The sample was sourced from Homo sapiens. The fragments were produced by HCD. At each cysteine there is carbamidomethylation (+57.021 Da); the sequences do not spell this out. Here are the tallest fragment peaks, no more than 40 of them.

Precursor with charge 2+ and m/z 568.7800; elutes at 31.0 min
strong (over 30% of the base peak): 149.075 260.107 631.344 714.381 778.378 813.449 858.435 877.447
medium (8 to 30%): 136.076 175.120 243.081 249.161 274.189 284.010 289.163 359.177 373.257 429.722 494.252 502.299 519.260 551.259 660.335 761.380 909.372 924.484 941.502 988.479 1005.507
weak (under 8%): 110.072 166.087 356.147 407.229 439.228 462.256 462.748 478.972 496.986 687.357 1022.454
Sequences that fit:
- MQVM[Oxidation]EEVVR: secure
Precursor error: +7.8 ppm | Share of listed intensity explained: 64% | Measured neutral mass: 1135.545 Da | Order not shown by the fragments: none
Fragment ions: y1 (175.120), b2-NH3 (243.081), b2 (260.107), y2 (274.189), b3 (359.177), y3 (373.257), y7-CH4SO++ (407.229), y7++ (439.228), y8-H2O++ (494.252), y4 (502.299), y5 (631.344), y6-CH4SO (714.381), y6 (778.378), y7-CH4SO (813.449), y7 (877.447), y8-NH3 (988.479), y8 (1005.507)